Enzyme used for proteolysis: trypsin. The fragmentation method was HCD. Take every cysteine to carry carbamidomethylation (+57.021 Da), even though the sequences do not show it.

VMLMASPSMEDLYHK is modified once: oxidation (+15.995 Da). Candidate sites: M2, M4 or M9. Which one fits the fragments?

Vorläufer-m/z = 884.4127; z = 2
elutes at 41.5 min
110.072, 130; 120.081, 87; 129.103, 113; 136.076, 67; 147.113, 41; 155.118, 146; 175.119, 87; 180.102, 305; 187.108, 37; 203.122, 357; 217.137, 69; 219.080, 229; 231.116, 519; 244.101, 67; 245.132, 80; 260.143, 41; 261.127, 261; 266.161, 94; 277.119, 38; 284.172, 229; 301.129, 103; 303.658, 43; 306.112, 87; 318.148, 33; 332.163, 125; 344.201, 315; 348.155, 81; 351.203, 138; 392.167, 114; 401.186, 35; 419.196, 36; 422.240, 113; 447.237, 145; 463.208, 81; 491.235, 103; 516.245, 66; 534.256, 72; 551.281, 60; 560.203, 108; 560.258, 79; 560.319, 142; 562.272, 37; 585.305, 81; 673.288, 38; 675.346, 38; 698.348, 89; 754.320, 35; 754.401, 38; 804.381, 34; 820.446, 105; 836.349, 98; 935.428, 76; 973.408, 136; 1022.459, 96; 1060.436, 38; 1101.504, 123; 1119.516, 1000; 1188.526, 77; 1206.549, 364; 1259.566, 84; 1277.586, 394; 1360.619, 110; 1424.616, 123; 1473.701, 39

When tested against b2 at 231.116, b3 at 344.201 and y12 at 1424.616, the placement at M4 holds and the placement at M2 does not. y9 at 1119.516, y10 at 1206.549 and y11 at 1277.586: consistent with M4, not with M9. The modified residue is M4: VMLM[+15.9949]ASPSMEDLYHK.

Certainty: 0.99
Fragment annotation:
  1119.516 y9
  231.116 b2
  1277.586 y11
  1206.549 y10
  203.122 a2
  344.201 b3
  261.127 internal-LM[+15.9949]
  284.172 y2
  219.080 internal-M[+15.9949]A
  447.237 y3
  560.319 y4
  110.072 imm H
  332.163 internal-LM[+15.9949]A
  1101.504 y9-H2O
  1424.616 y12
  392.167 internal-MLM[+15.9949]
  129.103 y1-H2O
  1360.619 y12-CH4SO
  560.203 internal-PSMED
  491.235 b4
  301.129 internal-YH
  1022.459 y8
  266.161 y2-H2O
  306.112 internal-M[+15.9949]AS
  1259.566 y11-H2O
  585.305 b6-CH4SO
  245.132 internal-ML
  560.258 y9++
  1188.526 y10-H2O
  935.428 y7
  217.137 internal-ML-CO
  136.076 imm Y
  147.113 y1
  1473.701 y13-CH4SO
  675.346 y5
  673.288 internal-PSMEDL
  562.272 b5
  419.196 internal-LM[+15.9949]AS
  804.381 y6